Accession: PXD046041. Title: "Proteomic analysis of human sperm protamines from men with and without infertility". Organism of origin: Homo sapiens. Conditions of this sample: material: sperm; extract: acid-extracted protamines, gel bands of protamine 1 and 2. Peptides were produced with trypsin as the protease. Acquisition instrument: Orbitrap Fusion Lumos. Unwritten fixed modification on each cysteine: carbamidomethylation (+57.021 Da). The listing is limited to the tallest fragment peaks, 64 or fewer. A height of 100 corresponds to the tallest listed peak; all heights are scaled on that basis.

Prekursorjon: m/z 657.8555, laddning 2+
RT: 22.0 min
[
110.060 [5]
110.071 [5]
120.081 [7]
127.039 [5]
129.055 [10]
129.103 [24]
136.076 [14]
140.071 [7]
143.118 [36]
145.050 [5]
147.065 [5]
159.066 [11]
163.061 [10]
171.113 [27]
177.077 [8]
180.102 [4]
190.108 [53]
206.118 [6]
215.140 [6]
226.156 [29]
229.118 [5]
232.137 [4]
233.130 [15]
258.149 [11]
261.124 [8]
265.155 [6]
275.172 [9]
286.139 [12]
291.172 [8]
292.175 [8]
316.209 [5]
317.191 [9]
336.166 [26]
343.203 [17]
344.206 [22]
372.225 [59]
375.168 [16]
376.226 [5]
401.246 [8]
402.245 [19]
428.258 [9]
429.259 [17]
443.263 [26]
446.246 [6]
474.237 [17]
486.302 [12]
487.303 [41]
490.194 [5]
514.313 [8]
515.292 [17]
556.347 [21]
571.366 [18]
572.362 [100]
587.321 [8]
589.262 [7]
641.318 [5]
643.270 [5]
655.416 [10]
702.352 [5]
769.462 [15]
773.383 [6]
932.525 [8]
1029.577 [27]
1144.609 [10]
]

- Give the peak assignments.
  y3 275.172
y4 372.225
y5 443.263
y6 556.347
y7 655.416
y8 769.462
y9 932.525
y10 1029.577
y10++ 515.292
y11 1144.609
b2 171.113
b3 286.139
b6-NH3 643.270
a2 143.118
PYN internal 375.168
PYNV internal 474.237
DPYN internal 490.194
PYNVL internal 587.321
Y immonium 136.076

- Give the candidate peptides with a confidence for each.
  GLDPYNVLAPKGA (confidence 0.99)

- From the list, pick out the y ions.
  y3, y4, y5, y6, y7, y8, y9, y10 and y11.